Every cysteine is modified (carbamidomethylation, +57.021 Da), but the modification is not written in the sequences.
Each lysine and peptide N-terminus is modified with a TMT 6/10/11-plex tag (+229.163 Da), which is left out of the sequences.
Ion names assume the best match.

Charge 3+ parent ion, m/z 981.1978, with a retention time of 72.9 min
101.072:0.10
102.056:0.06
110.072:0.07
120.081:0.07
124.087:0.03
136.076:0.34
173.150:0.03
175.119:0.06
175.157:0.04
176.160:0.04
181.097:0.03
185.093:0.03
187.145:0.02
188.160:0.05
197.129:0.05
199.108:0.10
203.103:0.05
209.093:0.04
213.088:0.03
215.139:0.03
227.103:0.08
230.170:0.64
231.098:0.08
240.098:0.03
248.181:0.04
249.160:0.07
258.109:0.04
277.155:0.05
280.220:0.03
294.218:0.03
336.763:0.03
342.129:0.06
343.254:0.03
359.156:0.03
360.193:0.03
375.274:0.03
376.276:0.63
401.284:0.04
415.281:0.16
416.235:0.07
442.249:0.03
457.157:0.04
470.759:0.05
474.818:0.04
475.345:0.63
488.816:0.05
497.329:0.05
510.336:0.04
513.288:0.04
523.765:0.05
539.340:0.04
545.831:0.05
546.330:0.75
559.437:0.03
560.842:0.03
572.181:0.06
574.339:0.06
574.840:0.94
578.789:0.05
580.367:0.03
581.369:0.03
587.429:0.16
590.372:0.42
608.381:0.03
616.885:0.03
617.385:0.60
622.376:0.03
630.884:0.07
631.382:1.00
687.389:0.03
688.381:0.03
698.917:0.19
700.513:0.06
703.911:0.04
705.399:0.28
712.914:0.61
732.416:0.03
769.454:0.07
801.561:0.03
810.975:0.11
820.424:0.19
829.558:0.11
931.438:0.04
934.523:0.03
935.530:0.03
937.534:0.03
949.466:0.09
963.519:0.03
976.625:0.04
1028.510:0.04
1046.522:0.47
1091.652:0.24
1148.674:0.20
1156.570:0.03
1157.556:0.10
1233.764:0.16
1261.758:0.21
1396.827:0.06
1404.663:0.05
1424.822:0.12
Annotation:
  631.382 b7++
  574.840 b6++
  546.330 b5++
  230.170 whole tag
  376.276 y1
  475.345 y2
  712.914 b8++
  1046.522 y7
  590.372 y3
  136.076 imm Y
  705.399 y4
  1091.652 b5
  1261.758 b7
  1148.674 b6
  820.424 y5
  587.429 b1
  415.281 b3++
  1233.764 a7
  1424.822 b8
  829.558 b3
  810.975 b10-H2O++
  199.108 int PE-CO
  101.072 imm Q
  1157.556 y8-NH3
  949.466 y6
  227.103 int PE
  231.098 int TE
  249.160 int LY-CO
  769.454 b9++
  120.081 imm F
  342.129 int PED
  572.181 int PEDDD
  102.056 imm E
  1396.827 a8
  700.513 b2
  197.129 int IT-H2O
  203.103 int TE-CO
  523.765 y7++
  1404.663 y10
  488.816 b4++
  578.789 y8-H2O++
  277.155 int LY
  976.625 b4
  457.157 int PEDD
  209.093 int PE-H2O
  1028.510 y7-H2O
  703.911 b8-H2O++
  258.109 int EQ
  359.156 int TEQ
  240.098 int EQ-H2O
  215.139 int IT
  622.376 b7-H2O++
  294.218 b1++
  559.437 a1
  213.088 int TE-H2O
  687.389 y4-H2O
  801.561 a3
  1156.570 y8-H2O
  187.145 int IT-CO
Candidate sequences:
1. KLEFDGLYITEQPEDDDVK - 0.99
PTMs: only the fixed ones
Mass error: +4.7 ppm
Intensity explained: 82%
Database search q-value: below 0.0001
Species: Mus musculus
Observed mass: 2940.572 Da

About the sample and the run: Organism(s): Mus musculus. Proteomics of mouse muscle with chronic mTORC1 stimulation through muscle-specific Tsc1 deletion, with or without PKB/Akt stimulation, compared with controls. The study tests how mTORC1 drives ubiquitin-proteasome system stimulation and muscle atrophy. Experimental condition: material: skeletal muscle. The proteins underwent trypsin digestion. Acquired on Q Exactive HF.